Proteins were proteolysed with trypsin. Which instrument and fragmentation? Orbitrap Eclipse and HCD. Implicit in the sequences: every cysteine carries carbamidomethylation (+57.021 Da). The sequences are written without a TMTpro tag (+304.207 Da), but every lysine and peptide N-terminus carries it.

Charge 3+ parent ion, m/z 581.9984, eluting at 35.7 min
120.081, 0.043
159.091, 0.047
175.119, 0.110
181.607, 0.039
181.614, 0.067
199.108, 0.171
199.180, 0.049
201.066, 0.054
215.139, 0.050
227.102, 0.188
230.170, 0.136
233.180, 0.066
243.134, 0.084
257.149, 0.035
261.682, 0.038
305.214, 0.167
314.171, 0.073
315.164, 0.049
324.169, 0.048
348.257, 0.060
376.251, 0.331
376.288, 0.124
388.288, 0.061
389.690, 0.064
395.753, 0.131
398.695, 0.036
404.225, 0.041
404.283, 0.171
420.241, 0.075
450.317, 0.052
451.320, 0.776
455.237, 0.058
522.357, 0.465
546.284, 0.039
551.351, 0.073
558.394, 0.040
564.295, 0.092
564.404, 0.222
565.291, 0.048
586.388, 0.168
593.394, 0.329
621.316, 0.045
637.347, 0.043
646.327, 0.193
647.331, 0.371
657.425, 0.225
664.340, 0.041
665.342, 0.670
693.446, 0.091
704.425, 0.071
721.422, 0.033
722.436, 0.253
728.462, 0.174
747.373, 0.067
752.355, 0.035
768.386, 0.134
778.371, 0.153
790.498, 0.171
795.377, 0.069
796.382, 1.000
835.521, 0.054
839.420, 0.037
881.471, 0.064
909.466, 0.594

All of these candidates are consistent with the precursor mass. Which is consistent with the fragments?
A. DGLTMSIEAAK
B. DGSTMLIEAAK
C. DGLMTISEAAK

Answer: B, DGSTMLIEAAK.

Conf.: almost certain
Matched peaks:
215.139	internal-IE-CO
243.134	internal-IE
261.682	y2(2+)
305.214	intact tag
314.171	internal-IEA
420.241	b1
451.320	y1
522.357	y2
546.284	b3-H2O
564.295	b3
593.394	y3
637.347	a4
647.331	b4-H2O
665.342	b4
704.425	y4-H2O
722.436	y4
768.386	a5
778.371	b5-H2O
796.382	b5
835.521	y5
881.471	a6
909.466	b6